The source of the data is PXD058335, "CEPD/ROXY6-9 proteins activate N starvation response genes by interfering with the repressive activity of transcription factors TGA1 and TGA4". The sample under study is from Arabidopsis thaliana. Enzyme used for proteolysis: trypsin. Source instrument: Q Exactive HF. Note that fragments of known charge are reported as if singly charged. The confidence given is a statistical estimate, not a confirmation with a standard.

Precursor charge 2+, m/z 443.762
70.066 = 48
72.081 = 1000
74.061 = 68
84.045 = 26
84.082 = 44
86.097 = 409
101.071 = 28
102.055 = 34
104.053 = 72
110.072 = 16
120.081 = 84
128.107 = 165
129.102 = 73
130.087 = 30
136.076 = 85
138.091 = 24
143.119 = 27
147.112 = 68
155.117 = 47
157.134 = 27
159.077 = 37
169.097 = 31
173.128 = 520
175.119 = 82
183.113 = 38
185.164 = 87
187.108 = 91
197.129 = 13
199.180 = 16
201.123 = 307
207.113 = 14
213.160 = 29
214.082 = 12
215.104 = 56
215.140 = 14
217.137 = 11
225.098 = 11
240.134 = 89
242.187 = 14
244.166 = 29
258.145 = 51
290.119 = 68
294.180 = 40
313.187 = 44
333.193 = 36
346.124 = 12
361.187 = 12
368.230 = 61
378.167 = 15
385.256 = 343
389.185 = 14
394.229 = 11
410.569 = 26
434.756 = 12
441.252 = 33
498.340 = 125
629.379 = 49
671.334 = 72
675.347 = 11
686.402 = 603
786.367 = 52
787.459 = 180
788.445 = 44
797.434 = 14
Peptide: VTGMIPLR
Conf.: almost certain
Molecular formula: C39H71N11O10S | Theoretical neutral mass: 885.5106 Da | Order taken from the database: P6-L7
Peak labels:
m/z 175.119: y1
m/z 385.256: y3
m/z 498.340: y4
m/z 629.379: y5
m/z 686.402: y6
m/z 394.229: y7++
m/z 201.123: b2
m/z 258.145: b3
m/z 389.185: b4
m/z 368.230: y3-NH3
m/z 183.113: b2-H2O
m/z 240.134: b3-H2O
m/z 173.128: a2
m/z 434.756: parent-H2O++
m/z 159.077: internal TG
m/z 290.119: internal TGM
m/z 70.066: Imm-P
m/z 72.081: Imm-V
m/z 74.061: Imm-T
m/z 86.097: Imm-L/I
m/z 104.053: Imm-M